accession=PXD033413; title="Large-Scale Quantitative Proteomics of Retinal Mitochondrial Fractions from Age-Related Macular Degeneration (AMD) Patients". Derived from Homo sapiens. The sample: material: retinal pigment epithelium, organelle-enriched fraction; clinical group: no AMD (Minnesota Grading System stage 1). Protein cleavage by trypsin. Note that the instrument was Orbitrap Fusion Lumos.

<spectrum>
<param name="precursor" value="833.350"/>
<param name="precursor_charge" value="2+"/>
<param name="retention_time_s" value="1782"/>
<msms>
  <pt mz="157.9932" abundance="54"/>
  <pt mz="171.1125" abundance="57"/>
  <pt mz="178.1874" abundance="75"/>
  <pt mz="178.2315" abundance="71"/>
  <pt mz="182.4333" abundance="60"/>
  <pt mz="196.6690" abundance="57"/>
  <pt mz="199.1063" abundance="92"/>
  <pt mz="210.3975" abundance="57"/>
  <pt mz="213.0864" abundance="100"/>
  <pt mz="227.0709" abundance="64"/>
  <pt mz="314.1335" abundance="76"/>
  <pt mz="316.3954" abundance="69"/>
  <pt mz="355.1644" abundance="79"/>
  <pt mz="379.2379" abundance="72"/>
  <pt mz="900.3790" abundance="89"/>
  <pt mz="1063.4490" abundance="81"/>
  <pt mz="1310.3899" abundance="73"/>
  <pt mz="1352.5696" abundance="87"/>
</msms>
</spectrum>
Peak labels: 900.3790: y7, 1063.4490: y8 +Y, 1352.5696: y11 +TST, 199.1063: b2 +TP, 314.1335: b3 +D, 171.1125: a2
Leading candidate: TPDTSTYC[+57.0215]YETAEK
Confidence: 90%
Molecular formula: C70H104N16O29S
Monoisotopic mass: 1664.6876 Da
Intensity explained: 37%
Bonds covered: 4 of 13
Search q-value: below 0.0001
Protein match: Microtubule-associated protein 1B (MAP1B, P46821)
Location: 2034-2047
Order not fixed by the main ion series: T1-P2, T4-T6, C8-K14